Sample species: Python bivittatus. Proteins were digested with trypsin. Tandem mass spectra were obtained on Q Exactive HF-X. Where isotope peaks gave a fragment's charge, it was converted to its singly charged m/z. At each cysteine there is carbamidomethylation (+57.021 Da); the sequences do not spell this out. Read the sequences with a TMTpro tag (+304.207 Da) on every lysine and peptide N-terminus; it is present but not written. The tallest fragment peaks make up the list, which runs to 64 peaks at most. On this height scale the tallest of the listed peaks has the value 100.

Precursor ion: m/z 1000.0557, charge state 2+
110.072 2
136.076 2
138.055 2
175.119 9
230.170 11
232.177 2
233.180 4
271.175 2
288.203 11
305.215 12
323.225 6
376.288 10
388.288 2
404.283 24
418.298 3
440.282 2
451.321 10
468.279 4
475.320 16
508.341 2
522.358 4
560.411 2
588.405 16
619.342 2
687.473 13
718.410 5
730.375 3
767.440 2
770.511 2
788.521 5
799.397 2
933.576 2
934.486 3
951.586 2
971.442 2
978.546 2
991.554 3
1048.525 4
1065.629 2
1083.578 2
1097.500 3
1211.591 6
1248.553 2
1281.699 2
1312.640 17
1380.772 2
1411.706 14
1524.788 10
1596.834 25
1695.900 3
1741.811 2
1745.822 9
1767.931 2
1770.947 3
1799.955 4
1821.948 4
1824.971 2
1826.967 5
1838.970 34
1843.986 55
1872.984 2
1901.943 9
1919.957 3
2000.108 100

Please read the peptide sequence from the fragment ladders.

The neutral mass calculated from the precursor m/z 1000.0557 and charge 2+ is 1998.097 Da.

y-ion ladder, read starting at the C-terminus, from H2O plus a proton (19.018):
y1 175.119: +156.101 = R
y2 288.203: +113.084 = L/I
y 619.342: +331.139 = residues not identified by this step
y 718.410: +99.068 = V
y 934.486: +216.076 = a mass that would fit D + T, or E + S
y 1048.525: +114.039 = N
y 1211.591: +163.066 = Y
y 1312.640: +101.049 = T
y 1411.706: +99.066 = V
y 1524.788: +113.082 = L/I
Last y ion to whole peptide (MH+): 474.32 = a mass that would fit A + V, or G + L/I, after taking off the terminal +304.21

b ladder, starting at 1.007 for a proton, read from the N-terminus:
b1 404.283: +403.276 = V with the terminal +304.21
b2 475.320: +71.037 = A
b3 588.405: +113.085 = L/I
b4 687.473: +99.068 = V
b5 788.521: +101.048 = T
b6 951.586: +163.065 = Y
b7 1065.629: +114.043 = N
b9 1281.699: +216.070 = a mass that would fit D + T, or E + S
b10 1380.772: +99.073 = V

Combined: VALVTYN(216.070 Da)V(331.139 Da)LR. These steps give only the mass of each gap. L = Leu or Ile.

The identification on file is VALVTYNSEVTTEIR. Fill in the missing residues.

Gap 216.070 -> SE (216.075)
Gap 331.139 -> TTE (331.138)
The peptide's calculated mass is 1998.096 Da.

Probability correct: 99%
Marked peaks:
175.12	y1
288.20	y2
619.34	y5
718.41	y6
934.49	y8
1048.53	y9
1211.59	y10
1312.64	y11
1411.71	y12
1524.79	y13
404.28	b1
475.32	b2
588.41	b3
687.47	b4
788.52	b5
951.59	b6
1065.63	b7
1281.70	b9
1380.77	b10
271.18	y2-NH3
770.51	b5-H2O
933.58	b6-H2O
376.29	a1
560.41	a3
136.08	Y immonium
305.22	intact tag